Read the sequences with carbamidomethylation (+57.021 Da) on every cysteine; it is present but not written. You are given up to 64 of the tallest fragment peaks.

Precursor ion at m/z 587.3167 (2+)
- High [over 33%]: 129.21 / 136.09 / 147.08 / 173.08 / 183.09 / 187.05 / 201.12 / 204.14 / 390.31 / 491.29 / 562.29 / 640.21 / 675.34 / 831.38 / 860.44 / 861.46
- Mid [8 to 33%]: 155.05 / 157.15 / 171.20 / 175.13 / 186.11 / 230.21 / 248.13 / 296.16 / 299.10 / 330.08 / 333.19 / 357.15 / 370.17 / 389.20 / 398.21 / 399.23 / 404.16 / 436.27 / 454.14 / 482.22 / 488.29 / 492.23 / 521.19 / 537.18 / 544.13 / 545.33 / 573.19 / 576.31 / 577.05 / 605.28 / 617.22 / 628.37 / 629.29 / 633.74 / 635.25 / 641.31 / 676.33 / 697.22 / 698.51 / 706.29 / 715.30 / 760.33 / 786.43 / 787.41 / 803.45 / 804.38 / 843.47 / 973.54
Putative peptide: EALGQIATGWK - 99%
Modified residues: none
Bond coverage: 9 of 10
Taxon: Trichodesmium erythraeum
Residues the ladder does not order: E1-A2
Fragment annotation:
ion	m/z
y1	147.08
a2	173.08
b2-H2O	183.09
b2	201.12
b3-H2O	296.16
y2	333.19
y3	390.31
b5-NH3	482.22
y4	491.29
y4 M+1	492.23
y5	562.29
y6	675.34
y6 M+1	676.33
y7	803.45
y8-NH3	843.47
y8	860.44
y8 M+1	861.46
y9	973.54

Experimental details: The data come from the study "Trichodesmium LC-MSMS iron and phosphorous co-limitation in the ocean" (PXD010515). Sample species: Trichodesmium erythraeum IMS101. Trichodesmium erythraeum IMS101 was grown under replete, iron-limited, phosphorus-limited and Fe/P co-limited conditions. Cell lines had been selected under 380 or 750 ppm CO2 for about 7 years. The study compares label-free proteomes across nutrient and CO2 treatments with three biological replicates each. The sample was digested using trypsin. The instrument used was Orbitrap Fusion. Fragment masses are of low resolution, good to about 0.5 m/z.